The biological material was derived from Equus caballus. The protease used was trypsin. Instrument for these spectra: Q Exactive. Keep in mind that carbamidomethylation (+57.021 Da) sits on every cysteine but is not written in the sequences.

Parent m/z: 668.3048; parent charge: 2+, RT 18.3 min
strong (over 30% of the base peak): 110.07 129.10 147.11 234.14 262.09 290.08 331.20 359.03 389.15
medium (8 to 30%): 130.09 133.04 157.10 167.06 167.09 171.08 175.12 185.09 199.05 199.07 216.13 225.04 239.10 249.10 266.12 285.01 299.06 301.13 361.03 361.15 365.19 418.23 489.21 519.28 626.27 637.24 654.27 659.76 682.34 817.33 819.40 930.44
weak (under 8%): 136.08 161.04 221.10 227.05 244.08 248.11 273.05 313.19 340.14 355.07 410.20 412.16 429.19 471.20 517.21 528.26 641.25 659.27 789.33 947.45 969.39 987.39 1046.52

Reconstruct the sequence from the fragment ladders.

Neutral mass 1334.595 Da (precursor m/z 668.3048, 2+).

Take water plus a proton (19.018) as the start and read the y series from the C-terminus:
y1 147.11: +128.09 = K
y2 234.14: +87.03 = S
y3 331.20: +97.06 = P
y4 418.23: +87.03 = S
y5 519.28: +101.05 = T
y6 682.34: +163.06 = Y
y7 819.40: +137.06 = H
y8 947.45: +128.05 = Q
y9 1046.52: +99.07 = V
Step from the last y ion to MH+: 289.08 = perhaps C(+57.02) + E (order unknown)

Beginning at a proton (1.007), read the b ions from the N-terminus:
b2 290.08: +289.07 = perhaps C(+57.02) + E (order unknown)
b3 389.15: +99.07 = V
b4 517.21: +128.06 = Q
b5 654.27: +137.06 = H
b6 817.33: +163.06 = Y

So far the sequence reads [gap 289.07]VQHYTSPSK, with masses in place of the unread parts.

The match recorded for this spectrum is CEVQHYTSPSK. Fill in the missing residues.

289.07: C(+57.02)E, 289.073 by calculation
Total: 1334.593 Da calculated, 1334.595 Da from the precursor.

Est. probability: 99%
Fragment ions:
ion	m/z
Imm-H	110.07
y1-18	129.10
y1-17	130.09
a1	133.04
Imm-Y	136.08
y1	147.11
int(SP-28)	157.10
int(SP)	185.09
y2-18	216.13
y2	234.14
a2	262.09
int(QH)	266.12
b2	290.08
int(HY)	301.13
y3-18	313.19
y3	331.20
a3	361.15
int(VQH)	365.19
b3	389.15
y7^2+	410.20
y4	418.23
int(QHY)	429.19
a4	489.21
b4	517.21
y5	519.28
int(VQHY)	528.26
a5	626.27
b5-17	637.24
b5	654.27
y6	682.34
a6	789.33
b6	817.33
y7	819.40
y8-17	930.44
y8	947.45
b8-18	987.39
y9	1046.52